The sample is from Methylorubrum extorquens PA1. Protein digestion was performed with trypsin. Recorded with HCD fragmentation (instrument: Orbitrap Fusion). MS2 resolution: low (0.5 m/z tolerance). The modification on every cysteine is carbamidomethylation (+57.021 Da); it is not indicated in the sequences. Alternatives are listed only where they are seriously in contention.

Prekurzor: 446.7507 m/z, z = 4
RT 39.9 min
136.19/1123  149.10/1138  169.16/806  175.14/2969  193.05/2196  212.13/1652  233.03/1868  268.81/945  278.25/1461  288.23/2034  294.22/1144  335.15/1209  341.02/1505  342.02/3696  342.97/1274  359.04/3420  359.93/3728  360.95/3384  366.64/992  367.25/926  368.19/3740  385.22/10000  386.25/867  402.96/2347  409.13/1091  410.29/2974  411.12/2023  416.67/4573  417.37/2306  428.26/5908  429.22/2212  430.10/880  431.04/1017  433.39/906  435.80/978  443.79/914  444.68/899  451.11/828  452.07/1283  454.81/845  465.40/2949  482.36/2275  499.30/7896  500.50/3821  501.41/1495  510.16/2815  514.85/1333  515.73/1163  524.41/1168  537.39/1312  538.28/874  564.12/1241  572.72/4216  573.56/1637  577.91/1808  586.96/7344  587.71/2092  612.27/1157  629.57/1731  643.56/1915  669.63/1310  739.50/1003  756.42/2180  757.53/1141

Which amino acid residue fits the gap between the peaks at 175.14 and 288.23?
With a residue mass of 113.08, leucine or isoleucine (L/I) matches the gap of 113.09.

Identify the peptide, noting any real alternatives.
RGETKYPPVSGINPLR, almost certain

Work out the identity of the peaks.
175.14 is y1 | 288.23 is y2 | 367.25 is y3-H2O | 368.19 is b6++ | 385.22 is y3 | 386.25 is y3 isotope | 416.67 is b7++ | 428.26 is y8++ | 465.40 is b8++ | 499.30 is y4 | 514.85 is b9++ | 586.96 is b11++ | 643.56 is b12++ | 756.42 is y7 | 757.53 is y7 isotope